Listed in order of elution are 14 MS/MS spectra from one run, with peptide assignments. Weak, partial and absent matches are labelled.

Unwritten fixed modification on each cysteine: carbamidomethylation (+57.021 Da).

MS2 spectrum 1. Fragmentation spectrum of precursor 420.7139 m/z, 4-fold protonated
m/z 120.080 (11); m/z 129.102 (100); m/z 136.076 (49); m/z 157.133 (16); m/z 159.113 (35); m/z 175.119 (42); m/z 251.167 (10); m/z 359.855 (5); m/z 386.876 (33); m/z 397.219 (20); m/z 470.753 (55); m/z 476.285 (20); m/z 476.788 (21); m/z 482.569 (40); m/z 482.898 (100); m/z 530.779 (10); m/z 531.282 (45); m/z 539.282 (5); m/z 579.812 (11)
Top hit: SKQEEHFYEAVRR selected as M+1
Posterior probability: 90%
Intensity explained: 31%
Precursor neutral mass: 1678.826 Da (M+1 peak)
Assigned peaks:
imm. F	120.080
imm. Y	136.076
y1	175.119
y4^2	251.167
y8^3	359.855
y6^2	397.219
y7^2	470.753
y8^2	539.282

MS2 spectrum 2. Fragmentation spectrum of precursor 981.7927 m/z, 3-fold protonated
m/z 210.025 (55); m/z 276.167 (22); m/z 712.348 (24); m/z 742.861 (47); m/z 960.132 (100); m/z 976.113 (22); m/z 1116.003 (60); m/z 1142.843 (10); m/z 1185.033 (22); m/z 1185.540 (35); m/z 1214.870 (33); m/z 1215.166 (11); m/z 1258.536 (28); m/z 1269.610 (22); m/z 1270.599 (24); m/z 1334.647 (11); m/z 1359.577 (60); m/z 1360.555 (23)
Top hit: M[+15.9949]KEGIHPNYEVVAVTCSCGNKFETR selected as M+1
Posterior probability: 90%
Intensity explained: 60%
Precursor neutral mass: 2942.356 Da (M+1 peak)
Assigned peaks:
y2	276.167
b6	712.348
b13^2	742.861
prec-CH4SO^3	960.132
y19^2	1116.003
y10	1258.536
y22^2	1269.610
y11	1359.577

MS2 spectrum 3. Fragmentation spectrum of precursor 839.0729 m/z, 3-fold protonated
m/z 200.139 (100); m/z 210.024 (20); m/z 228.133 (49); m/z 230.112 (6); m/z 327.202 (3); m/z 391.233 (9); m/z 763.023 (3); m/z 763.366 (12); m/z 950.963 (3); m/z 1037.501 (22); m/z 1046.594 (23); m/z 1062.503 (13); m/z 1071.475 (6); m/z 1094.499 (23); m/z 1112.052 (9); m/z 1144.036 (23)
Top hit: NIVDGDHRM[+15.9949]EPGMPESFNVLIK selected as M+1
Posterior probability: 35%
Close rivals: NIVDGDHRMEPGM[+15.9949]PESFNVLIK selected as M+1, probability 25%
The site of the modification is ambiguous.
Precursor neutral mass: 2514.197 Da (M+1 peak)
Assigned peaks under the best match:
a2	200.139
b2	228.133
b3	327.202
y16^2	950.963
y9	1046.594
y19-CH4SO^2	1062.503
b19^2	1071.475
y19^2	1094.499
y20^2	1144.036

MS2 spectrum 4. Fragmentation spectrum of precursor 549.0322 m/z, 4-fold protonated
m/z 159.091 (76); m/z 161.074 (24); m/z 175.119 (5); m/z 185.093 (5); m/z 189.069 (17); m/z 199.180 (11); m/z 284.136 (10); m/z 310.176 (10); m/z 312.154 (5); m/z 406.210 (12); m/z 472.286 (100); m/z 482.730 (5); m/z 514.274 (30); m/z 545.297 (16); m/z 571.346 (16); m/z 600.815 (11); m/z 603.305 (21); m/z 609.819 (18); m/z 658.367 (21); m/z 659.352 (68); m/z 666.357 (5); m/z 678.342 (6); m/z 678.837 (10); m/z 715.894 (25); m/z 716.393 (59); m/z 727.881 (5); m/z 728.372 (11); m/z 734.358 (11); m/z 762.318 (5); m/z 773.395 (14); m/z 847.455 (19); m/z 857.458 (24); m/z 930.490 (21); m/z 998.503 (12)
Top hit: MPSYPWLVENKLDGKDTAK selected as M+1
Posterior probability: 70%
Close rivals: M[+15.9949]PAYPWLVENKLDGKDTAK selected as M+1, probability 20%
The fragments do not clearly separate these candidates.
Precursor neutral mass: 2192.100 Da (M+1 peak)
Assigned peaks under the best match:
imm. W	159.091
int(PS)	185.093
int(PW)	284.136
y6^2	310.176
y10^2	545.297
y11-H2O^2	600.815
y11^2	609.819
y12^2	659.352
y13^2	715.894
y13^2 13C	716.393
y7	734.358
b6	762.318
y8	847.455
y15^2	857.458

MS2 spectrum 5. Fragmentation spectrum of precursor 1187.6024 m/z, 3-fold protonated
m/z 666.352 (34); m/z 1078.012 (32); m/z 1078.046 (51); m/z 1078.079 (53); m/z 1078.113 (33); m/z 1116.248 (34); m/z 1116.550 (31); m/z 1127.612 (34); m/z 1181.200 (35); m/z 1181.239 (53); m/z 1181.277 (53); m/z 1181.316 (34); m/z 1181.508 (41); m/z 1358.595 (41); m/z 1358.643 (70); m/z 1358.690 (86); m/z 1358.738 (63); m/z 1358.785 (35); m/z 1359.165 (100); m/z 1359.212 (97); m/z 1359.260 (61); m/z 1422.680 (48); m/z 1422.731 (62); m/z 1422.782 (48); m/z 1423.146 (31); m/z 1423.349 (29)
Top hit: NVADDTVKGEFEVPRPQPLTGGAAQVTDYSLQR selected as M+2
Posterior probability: 60%
Precursor neutral mass: 3559.785 Da (M+2 peak)
Assigned peaks:
y5	666.352
y20^2	1078.079
y21^2	1127.612
prec-NH3^3	1181.239
y25^2	1358.690
y26^2	1422.731

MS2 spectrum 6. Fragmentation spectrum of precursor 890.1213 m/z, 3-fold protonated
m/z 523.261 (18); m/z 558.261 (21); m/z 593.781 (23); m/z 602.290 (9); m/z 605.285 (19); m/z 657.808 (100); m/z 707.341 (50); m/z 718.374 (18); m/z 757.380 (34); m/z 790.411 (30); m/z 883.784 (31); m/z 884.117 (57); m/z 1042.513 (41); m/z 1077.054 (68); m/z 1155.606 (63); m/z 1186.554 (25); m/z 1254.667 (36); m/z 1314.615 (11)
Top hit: CLAERGELGEAQVVLDAVKTDEHK selected as M+1
Posterior probability: 90%
Intensity explained: 75%
Precursor neutral mass: 2667.342 Da (M+1 peak)
Assigned peaks:
b10^2	558.261
b11^2	593.781
b12^2	657.808
b13^2	707.341
y6	757.380
prec-H2O^3	883.784
prec-NH3^3	884.117
y9	1042.513
y10	1155.606
b11	1186.554
y11	1254.667
b12	1314.615

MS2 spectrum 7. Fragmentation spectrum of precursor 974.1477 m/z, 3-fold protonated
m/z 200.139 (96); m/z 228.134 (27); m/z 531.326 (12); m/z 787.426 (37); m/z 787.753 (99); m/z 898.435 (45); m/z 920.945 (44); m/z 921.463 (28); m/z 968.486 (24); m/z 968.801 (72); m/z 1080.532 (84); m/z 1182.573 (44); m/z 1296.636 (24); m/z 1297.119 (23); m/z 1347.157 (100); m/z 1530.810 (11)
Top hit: NITDIDDKIINRANEN[+0.9840]GETFDALTAR
Posterior probability: 50%
Precursor neutral mass: 2919.421 Da
Assigned peaks:
a2	200.139
b2	228.134
y5	531.326
y24^3	898.435
b16^2	920.945
prec-NH3^3	968.486
y10	1080.532
y21^2	1182.573
y23^2	1296.636
y24^2	1347.157

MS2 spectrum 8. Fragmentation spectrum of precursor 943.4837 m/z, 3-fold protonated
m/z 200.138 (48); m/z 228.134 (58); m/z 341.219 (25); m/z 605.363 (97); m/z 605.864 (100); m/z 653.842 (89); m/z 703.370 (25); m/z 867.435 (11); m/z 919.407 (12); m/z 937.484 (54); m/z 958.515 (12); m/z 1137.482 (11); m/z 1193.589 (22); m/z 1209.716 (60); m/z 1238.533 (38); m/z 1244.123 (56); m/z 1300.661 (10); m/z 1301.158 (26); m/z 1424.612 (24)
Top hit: NLLTGYKTETVYGADDKLDDVILDR selected as M+1
Posterior probability: 60%
Precursor neutral mass: 2827.429 Da (M+1 peak)
Assigned peaks:
a2	200.138
b2	228.134
b3	341.219
prec-NH3^3	937.484
y8	958.515
y21^2	1193.589
y22^2	1244.123
y23^2	1300.661
y23^2 13C	1301.158

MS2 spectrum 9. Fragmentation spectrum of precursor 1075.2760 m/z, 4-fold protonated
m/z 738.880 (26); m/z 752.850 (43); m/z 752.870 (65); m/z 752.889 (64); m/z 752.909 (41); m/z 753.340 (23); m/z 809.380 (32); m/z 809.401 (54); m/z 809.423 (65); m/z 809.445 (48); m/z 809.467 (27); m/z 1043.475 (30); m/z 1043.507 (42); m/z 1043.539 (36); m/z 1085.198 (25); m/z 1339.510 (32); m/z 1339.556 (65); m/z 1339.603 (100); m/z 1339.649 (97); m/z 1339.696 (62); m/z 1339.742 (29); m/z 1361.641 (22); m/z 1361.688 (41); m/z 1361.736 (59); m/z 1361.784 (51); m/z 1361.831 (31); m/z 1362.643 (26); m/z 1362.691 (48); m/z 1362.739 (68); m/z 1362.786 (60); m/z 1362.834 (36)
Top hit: FRGEVEPIDPVAGHIPGAQCAAFTDNLGDDGRFLPADELK selected as M+3
Posterior probability: 55%
Precursor neutral mass: 4297.075 Da (M+3 peak)
Assigned peaks:
b14^2	752.889
b15^2	809.423
b9	1043.507
y25^2	1339.649

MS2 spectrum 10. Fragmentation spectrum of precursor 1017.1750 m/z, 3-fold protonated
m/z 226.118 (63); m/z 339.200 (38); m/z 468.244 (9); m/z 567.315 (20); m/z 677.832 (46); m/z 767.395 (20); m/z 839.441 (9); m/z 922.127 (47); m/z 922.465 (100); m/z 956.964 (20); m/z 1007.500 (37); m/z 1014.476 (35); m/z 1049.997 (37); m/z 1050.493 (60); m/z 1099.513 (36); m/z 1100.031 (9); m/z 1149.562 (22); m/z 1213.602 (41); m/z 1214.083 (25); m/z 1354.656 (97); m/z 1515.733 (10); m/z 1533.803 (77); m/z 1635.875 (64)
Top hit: QRLHDDELPYFTPGDQALLLEVGEHR selected as M+1
Posterior probability: 60%
Precursor neutral mass: 3048.503 Da (M+1 peak)
Assigned peaks:
y8-NH3^2	468.244
y14^2	767.395
y7	839.441
y24^3	922.127
y24^3 13C	922.465
b8	1007.500
b12	1515.733
y14	1533.803

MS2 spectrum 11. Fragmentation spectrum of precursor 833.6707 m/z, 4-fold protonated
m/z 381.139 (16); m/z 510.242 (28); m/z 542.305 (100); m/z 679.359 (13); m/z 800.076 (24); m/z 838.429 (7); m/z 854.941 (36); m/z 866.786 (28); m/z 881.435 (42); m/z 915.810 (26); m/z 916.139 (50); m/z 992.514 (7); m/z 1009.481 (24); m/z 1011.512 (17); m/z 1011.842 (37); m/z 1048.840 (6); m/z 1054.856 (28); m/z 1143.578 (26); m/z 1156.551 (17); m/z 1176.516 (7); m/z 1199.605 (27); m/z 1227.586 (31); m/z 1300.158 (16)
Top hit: AVEGTEFSILN[+0.9840]DAFKGPTLIAFSNEHPGAAAR
Posterior probability: 70%
Close rivals: AVEGTEFSILNDAFKGPTLIAFSNEHPGAAAR selected as M+1, probability 10%
A deamidated peptide is hard to tell from a heavier isotope of the unmodified one.
Precursor neutral mass: 3330.654 Da
Assigned peaks under the best match:
y6	542.305
y7	679.359
y23^3	800.076
y17^2	854.941
y25^3	866.786
y26^3	915.810
y26^3 13C	916.139
y19^2	992.514
y10	1009.481
y29^3	1011.512
y29^3 13C	1011.842
y11	1156.551
y23^2	1199.605
y12	1227.586

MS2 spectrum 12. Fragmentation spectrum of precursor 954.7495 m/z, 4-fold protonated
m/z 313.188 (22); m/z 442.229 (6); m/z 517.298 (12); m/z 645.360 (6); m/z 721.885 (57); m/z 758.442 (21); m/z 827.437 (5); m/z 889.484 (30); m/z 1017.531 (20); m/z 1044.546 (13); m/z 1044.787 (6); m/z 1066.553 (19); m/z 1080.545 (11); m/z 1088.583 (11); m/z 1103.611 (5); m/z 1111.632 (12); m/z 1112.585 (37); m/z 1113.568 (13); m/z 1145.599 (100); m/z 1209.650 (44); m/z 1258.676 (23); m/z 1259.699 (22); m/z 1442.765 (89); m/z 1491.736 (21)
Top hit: AGLAEGFSTTIWTRPSGSLLNPNPSLGAQMLQADLAK selected as M+3
Posterior probability: 85%
Intensity explained: 72%
Precursor neutral mass: 3814.969 Da (M+3 peak)
Assigned peaks:
b4	313.188
b5	442.229
y5	517.298
y6	645.360
y14^2	721.885
y7	758.442
y16^2	827.437
y8	889.484
y9	1017.531
b21^2	1080.545
y10	1088.583
y11	1145.599
y12	1258.676
y14	1442.765
b14	1491.736

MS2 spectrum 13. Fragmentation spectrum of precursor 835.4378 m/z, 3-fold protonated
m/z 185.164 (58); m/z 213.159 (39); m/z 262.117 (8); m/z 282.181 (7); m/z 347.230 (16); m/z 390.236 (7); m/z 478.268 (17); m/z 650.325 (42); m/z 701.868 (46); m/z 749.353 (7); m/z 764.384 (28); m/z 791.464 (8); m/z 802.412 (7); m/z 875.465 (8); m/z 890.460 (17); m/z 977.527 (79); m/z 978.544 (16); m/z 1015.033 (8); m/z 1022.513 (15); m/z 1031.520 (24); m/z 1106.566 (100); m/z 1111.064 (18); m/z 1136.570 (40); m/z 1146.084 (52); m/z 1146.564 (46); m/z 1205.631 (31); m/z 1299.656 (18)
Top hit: VPHNLNLSFNYVEGESLLM[+15.9949]ALK
Posterior probability: 50%
Close rivals: VPHNLNLSFNYVEGESLLMSLK, probability 40%
The fragments do not clearly separate these candidates.
Precursor neutral mass: 2503.292 Da
Assigned peaks under the best match:
int(FN)	262.117
y4	478.268
b11^2	650.325
b13^2	764.384
y7	791.464
b8	875.465
y9	977.527
y10	1106.566
b10	1136.570
y20-NH3^2	1146.084
y11	1205.631
b11	1299.656

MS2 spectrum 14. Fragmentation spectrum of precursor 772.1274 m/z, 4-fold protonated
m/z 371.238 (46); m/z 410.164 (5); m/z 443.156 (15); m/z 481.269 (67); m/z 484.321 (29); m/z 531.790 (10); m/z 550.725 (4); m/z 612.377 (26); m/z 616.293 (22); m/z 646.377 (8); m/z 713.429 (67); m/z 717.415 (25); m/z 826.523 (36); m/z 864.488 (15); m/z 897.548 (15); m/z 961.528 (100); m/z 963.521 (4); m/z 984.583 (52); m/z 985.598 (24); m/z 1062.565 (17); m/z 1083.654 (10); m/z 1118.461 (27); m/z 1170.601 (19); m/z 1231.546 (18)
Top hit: QMEAMGCDSVAIKDMAGLLTPFATGELVK selected as M+2
Posterior probability: 55%
Precursor neutral mass: 3084.480 Da (M+2 peak)
Assigned peaks:
b4-NH3	443.156
y9^2	481.269
y10^2	531.790
y6	646.377
y7	717.415
y8	864.488
y9	961.528
y10	1062.565

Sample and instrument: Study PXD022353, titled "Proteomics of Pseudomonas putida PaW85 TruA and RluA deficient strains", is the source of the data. Derived from Pseudomonas putida KT2440. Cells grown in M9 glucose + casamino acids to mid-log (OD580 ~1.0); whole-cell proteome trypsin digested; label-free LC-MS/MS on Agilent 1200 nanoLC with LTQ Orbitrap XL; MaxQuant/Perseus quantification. Experimental condition: strain: PaW85 (KT2440 isogenic); material: whole cells; genotype: truA deletion; medium: M9 glucose + casamino acids; time: mid-log phase. Protein digestion was performed with trypsin. Instrument of acquisition: LTQ Orbitrap XL.